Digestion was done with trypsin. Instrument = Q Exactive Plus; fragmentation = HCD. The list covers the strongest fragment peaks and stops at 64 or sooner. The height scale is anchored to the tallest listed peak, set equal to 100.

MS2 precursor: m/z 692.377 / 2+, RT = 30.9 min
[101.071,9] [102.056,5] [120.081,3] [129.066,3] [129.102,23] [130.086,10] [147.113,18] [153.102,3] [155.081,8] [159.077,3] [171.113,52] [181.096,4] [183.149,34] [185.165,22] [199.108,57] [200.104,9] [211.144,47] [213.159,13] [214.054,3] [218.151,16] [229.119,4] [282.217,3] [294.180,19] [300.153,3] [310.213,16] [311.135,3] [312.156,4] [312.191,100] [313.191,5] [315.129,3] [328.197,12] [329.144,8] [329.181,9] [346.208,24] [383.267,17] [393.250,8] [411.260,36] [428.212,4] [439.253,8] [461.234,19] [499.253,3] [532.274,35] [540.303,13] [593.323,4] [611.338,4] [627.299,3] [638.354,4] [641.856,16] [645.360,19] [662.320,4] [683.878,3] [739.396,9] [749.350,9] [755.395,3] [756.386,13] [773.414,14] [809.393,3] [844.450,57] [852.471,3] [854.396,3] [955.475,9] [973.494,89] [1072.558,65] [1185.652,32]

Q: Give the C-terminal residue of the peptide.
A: Lysine, written K.

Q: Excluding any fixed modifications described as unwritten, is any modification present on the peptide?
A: No, there is none to report.

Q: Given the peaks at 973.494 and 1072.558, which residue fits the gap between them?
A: That is a gap of 99.064, so it matches valine (V) (residue mass 99.068).

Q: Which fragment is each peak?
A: y1+ +K = 147.11, y2+ +A = 218.15, y3+ +Q = 346.21, y4+ +D = 461.23, y5+ +A = 532.27, y6+ +I = 645.36, y7+ +Q = 773.41, y8+ +A = 844.45, y9+ +E = 973.49, y10+ +V = 1072.56, y11+ +L = 1185.65, y11++ = 593.32, y12++ +P = 641.86, b2+ +TP = 199.11, b3+ +L = 312.19, b4+ +V = 411.26, b5+ +E = 540.30, b6+ +A = 611.34, b7+ +Q = 739.40, b8+ +I = 852.47, y1-H2O+ = 129.10, y1-NH3+ = 130.09, y3-H2O+ = 328.20, y3-NH3+ = 329.18, y7-H2O+ = 755.40, y7-NH3+ = 756.39, y9-H2O+ = 955.48, b2-H2O+ = 181.10, b3-H2O+ = 294.18, b4-H2O+ = 393.25, a2+ = 171.11, a4+ = 383.27, PL-CO internal = 183.15, LV-CO internal = 185.17, AQ internal = 200.10, PL internal = 211.14, LV internal = 213.16, VE internal = 229.12, VEA internal = 300.15, PLV internal = 310.21, EAQ-H2O internal = 311.14, ADQ internal = 315.13, EAQ internal = 329.14, VEAQ internal = 428.21, PLVE internal = 439.25, PLVEAQ internal = 638.35, imm Q = 101.07, imm E = 102.06

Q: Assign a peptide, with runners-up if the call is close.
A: TPLVEAQIADQAK [near certain, 99%]

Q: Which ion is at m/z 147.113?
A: That's y1+ at m/z 147.113, in other words the last residue (K), charge 1+.

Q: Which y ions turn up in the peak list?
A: y1, y2, y3, y4, y5, y6, y7, y8, y9, y10, y11 and y12.

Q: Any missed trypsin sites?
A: None present.

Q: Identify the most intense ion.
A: At m/z 312.191 the ion is b3+, which denotes the first 3 residues (TPL), charge 1+.